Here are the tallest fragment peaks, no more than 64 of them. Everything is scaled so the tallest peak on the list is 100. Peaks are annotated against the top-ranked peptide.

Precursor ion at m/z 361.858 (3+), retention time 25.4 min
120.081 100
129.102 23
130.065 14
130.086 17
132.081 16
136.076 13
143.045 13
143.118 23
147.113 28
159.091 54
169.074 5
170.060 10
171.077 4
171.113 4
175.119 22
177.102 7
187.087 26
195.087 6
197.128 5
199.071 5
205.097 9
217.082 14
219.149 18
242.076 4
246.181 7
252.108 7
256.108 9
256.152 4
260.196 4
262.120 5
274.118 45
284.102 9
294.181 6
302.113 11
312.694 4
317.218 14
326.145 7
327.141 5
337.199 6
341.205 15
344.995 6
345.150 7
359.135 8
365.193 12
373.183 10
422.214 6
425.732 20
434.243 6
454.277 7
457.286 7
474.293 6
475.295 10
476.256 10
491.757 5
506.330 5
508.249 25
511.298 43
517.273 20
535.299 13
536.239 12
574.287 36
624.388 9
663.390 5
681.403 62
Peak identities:
ion	m/z
y1	147.113
y2	260.196
y3	317.218
y4	454.277
y5	511.298
y5++	256.152
y6	624.388
y6++	312.694
y7	681.403
y7++	341.205
y8++	434.243
y9++	491.757
b2	217.082
y1-H2O	129.102
y1-NH3	130.086
y8-NH3++	425.732
b2-H2O	199.071
int GHG	252.108
int N[Deamidated]WG	359.135
int GIGH	365.193
imm(W)	159.091
Candidate peptides:
1) TN[Deamidated]WGIGHGIK: confident, 99%
PTMs: deamidation on N2; Elemental formula: C49H74N14O14; Matched intensity: 38%; Bond coverage: 9 of 9; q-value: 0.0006; Observed mass: 1082.552 Da; Stretches of unproven order: none

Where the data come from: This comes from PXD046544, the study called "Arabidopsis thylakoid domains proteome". Sample source (organism): Arabidopsis thaliana. Sample details: strain: Col-0; genotype: wild type; material: thylakoid stroma lamellae fraction. Peptides were produced with trypsin as the protease. Mass spectrometer Q Exactive, fragmentation HCD.